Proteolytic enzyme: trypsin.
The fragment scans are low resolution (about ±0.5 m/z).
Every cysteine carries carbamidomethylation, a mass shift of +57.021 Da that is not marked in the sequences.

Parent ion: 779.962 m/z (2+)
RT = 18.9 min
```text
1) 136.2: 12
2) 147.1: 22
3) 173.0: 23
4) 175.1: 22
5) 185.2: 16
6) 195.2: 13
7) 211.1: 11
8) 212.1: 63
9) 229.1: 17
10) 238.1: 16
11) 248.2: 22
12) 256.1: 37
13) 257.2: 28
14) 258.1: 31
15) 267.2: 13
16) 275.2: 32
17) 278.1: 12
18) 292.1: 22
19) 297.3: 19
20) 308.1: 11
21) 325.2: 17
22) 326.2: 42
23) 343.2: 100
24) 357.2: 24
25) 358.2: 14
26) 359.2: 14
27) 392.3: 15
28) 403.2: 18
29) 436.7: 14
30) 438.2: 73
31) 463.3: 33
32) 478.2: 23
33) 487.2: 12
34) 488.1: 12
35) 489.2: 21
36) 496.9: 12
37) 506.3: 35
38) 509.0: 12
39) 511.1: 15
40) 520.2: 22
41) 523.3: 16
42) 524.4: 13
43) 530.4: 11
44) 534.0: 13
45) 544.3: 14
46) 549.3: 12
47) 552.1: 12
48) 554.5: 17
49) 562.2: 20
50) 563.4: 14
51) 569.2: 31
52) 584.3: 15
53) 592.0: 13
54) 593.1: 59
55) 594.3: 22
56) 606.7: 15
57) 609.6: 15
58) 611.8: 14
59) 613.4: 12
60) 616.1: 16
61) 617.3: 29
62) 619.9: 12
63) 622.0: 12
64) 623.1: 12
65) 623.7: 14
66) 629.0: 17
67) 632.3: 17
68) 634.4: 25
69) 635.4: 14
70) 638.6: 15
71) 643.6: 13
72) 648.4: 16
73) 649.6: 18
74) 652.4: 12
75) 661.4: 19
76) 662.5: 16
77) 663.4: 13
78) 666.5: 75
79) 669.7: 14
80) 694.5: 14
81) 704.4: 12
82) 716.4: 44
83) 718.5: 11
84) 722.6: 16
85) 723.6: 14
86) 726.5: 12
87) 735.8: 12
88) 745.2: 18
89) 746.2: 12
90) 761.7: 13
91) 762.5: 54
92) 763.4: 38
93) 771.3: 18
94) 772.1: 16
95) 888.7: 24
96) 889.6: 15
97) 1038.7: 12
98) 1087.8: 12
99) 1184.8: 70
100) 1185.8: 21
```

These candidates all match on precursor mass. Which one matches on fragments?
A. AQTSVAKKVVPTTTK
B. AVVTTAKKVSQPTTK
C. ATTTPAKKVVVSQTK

Answer: C (ATTTPAKKVVVSQTK). b and y ions matched in the spectrum: 4 for A, 8 for B and 15 for C.

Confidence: very strong, 99%
Assignments: 1184.8 (y11); 593.1 (y11++); 256.1 (b3-H2O); 463.3 (y4); 888.7 (y8); 357.2 (b4-H2O); 173.0 (b2); 147.1 (y1); 248.2 (y2); 1185.8 (y11 isotope); 562.2 (y5); 661.4 (y6); 889.6 (y8 isotope); 359.2 (y3-NH3); 544.3 (y5-H2O or y10++); 509.0 (y9++); 1087.8 (y10)